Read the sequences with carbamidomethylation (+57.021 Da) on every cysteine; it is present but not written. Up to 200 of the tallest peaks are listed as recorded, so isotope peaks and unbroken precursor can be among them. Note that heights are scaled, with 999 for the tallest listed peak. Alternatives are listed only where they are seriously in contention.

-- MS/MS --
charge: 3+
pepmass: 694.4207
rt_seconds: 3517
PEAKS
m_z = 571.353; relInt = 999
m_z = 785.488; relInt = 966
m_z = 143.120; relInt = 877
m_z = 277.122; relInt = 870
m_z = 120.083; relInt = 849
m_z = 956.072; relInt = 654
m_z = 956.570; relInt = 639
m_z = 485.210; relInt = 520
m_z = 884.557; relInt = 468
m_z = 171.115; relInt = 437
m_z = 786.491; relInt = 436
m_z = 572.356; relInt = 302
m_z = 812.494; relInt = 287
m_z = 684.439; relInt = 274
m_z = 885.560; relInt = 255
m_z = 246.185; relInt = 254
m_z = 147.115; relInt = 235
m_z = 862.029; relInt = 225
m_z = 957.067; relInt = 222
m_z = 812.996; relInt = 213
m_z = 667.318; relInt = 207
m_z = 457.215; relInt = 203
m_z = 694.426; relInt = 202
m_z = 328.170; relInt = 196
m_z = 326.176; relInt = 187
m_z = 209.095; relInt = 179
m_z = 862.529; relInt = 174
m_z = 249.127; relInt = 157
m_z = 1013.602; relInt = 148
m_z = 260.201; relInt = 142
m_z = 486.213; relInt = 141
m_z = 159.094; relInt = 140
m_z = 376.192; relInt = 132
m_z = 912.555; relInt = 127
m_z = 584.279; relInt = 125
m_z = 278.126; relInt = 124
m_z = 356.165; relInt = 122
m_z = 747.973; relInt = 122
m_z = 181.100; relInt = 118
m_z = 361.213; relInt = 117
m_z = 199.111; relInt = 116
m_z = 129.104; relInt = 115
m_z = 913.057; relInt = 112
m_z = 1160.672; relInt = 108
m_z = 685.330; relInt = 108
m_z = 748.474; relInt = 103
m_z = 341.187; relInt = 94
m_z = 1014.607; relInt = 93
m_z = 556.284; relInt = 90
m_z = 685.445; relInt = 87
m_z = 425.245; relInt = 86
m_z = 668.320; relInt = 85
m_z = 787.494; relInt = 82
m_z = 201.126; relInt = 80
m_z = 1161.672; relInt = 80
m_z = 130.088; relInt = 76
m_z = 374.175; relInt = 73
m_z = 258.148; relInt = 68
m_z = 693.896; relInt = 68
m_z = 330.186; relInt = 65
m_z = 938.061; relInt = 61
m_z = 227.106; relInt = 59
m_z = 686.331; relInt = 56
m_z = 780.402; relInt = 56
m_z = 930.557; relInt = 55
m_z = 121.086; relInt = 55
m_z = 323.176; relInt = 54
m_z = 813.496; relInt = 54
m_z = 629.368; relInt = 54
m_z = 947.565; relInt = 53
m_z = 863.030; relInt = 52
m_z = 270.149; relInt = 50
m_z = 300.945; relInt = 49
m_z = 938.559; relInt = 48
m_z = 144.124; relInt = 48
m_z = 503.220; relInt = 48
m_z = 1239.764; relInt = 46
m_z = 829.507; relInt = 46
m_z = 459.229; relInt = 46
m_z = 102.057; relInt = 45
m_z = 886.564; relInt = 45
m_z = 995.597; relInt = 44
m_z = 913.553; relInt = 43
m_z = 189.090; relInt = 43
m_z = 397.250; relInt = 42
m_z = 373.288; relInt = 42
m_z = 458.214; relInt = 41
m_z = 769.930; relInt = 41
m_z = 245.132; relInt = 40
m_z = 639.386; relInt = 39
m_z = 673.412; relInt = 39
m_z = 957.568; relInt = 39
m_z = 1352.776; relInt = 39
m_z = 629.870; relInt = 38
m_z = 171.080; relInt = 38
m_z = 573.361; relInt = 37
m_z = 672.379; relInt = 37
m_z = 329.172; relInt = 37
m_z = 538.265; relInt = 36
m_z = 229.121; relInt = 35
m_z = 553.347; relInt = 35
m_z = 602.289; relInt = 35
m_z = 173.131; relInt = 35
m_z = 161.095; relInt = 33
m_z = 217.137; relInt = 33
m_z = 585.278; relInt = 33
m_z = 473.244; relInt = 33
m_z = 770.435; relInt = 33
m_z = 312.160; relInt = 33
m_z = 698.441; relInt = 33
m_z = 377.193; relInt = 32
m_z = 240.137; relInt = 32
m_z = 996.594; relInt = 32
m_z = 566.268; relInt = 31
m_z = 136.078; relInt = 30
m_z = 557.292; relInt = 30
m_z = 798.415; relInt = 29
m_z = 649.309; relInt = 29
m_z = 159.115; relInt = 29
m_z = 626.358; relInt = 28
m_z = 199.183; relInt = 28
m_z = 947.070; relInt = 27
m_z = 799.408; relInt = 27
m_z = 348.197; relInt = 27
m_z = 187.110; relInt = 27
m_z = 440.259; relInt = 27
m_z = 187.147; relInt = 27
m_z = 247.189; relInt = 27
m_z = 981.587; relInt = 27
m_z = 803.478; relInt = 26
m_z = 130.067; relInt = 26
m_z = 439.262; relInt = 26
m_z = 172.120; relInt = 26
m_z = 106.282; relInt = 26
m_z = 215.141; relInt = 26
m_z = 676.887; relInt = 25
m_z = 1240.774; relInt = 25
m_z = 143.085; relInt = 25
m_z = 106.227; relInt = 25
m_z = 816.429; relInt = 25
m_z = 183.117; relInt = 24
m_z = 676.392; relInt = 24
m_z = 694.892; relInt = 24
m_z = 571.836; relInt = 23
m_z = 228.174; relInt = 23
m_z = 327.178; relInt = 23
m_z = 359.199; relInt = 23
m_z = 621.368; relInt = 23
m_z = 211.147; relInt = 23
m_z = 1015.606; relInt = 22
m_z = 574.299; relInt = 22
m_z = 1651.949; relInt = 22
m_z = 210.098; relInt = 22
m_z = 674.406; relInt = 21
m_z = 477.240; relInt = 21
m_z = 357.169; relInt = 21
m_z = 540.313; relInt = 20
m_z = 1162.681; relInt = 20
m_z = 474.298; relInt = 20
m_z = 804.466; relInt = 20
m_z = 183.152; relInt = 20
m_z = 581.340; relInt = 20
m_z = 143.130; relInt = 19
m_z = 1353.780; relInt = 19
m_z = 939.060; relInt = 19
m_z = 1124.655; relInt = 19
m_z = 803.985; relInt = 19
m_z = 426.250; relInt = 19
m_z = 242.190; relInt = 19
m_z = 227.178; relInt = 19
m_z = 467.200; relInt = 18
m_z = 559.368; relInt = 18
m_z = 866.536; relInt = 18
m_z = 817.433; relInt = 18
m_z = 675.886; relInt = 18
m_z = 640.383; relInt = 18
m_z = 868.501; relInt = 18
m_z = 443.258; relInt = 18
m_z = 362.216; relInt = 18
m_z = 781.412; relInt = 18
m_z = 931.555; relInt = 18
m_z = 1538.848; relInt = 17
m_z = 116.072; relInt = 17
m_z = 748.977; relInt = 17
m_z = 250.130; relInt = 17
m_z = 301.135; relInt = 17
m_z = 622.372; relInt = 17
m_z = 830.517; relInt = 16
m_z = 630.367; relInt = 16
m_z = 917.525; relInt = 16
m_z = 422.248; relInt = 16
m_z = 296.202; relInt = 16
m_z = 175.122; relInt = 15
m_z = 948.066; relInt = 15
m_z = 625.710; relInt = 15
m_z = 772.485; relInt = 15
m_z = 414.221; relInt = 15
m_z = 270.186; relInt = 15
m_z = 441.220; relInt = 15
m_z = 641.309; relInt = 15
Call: AVSTVEVRPVLTGVNWILK
Conf.: high, 99%
Runners-up: -
PTMs: none | Chemical formula: C96H161N25O26 | Precursor mass error: +17.2 ppm | Matched intensity: 32% | Bonds covered: 15 of 18 | Termini: one end was not made by the enzyme | Residues the ladder does not order: A1-V2, P9-L11
Fragment annotation: 102.057 (immonium E), 129.104 (y1-H2O+), 130.088 (y1-NH3+), 143.120 (a2+), 144.124 (a2+ iso1), 147.115 (y1+), 159.094 (immonium W), 171.115 (b2+), 172.120 (b2+ iso1), 187.147 (y3++), 240.137 (b3-H2O+), 242.190 (y2-H2O+), 258.148 (b3+), 260.201 (y2+), 341.187 (b4-H2O+), 359.199 (b4+), 373.288 (y3+), 414.221 (int(NWI)), 440.259 (b5-H2O+), 559.368 (y4+), 673.412 (y5+), 698.441 (y12++), 747.973 (y13++), 748.474 (y13++ iso1), 748.977 (y13++ iso2), 772.485 (y6+), 812.494 (y14++), 812.996 (y14++ iso1), 813.496 (y14++ iso2), 829.507 (y7+), 830.517 (y7+ iso1), 862.029 (y15++), 862.529 (y15++ iso1), 863.030 (y15++ iso2), 912.555 (y16++), 913.057 (y16++ iso1), 913.553 (y16++ iso2), 930.557 (y8+), 931.555 (y8+ iso1), 947.070 (y17-H2O++), 947.565 (y17-NH3++), 948.066 (y17-NH3++ iso1), 956.072 (y17++), 956.570 (y17++ iso1), 957.067 (y17++ iso2), 957.568 (y17++ iso3), 1239.764 (y11+), 1240.774 (y11+ iso1)

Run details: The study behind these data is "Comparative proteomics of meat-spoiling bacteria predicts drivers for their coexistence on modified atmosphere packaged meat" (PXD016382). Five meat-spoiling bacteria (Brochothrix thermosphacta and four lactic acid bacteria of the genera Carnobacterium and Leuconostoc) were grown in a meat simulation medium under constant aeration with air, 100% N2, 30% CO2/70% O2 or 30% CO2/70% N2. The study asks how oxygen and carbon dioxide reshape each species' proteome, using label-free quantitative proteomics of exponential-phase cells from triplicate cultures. The sample: material: bacterial cells; medium: meat simulation medium; time: exponential growth phase. Digestion enzyme: trypsin. Tandem mass spectra were obtained on Q Exactive HF-X by means of HCD fragmentation.